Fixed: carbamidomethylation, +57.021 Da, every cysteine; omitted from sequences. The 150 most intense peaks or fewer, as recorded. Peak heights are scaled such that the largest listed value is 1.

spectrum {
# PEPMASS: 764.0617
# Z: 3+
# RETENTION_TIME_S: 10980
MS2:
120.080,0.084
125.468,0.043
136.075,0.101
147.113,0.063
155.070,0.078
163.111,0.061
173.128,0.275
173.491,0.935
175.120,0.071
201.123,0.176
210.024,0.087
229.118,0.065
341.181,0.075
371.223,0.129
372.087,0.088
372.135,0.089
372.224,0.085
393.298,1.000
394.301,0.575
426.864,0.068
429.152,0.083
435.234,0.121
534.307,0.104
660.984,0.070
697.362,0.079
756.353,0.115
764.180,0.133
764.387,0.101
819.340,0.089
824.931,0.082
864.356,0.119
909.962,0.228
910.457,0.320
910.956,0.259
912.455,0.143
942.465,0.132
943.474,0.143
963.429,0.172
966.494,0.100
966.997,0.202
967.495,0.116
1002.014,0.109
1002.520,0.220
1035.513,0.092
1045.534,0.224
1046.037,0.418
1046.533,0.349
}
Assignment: SLSALGNVISALAEGSTYVPYR and a sodium ion in place of a proton (+21.982 Da), position not fixed by the fragments - 0.40 or another sequence or form - 0.60
Measured neutral mass: 2289.163 Da
Fragment assignments: 136.075 (imm Y), 173.128 (a2+), 175.120 (y1+), 201.123 (b2+), 341.181 (b4-H2O+), 435.234 (y3+), 534.307 (y4+), 697.362 (y5+), 909.962 (y17++), 910.457 (y17++ M+1), 910.956 (y17++ M+2), 942.465 (y8+), 943.474 (y8+ M+1), 966.494 (y18++), 966.997 (y18++ M+1), 967.495 (y18++ M+2), 1002.014 (y19++), 1002.520 (y19++ M+1), 1045.534 (y20++), 1046.037 (y20++ M+1), 1046.533 (y20++ M+2)

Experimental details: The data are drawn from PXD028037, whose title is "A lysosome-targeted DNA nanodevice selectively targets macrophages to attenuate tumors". Taxonomy: Mus musculus. Digestion of the proteins employed trypsin. The instrument in this experiment was Orbitrap Fusion Lumos; ions were fragmented by HCD.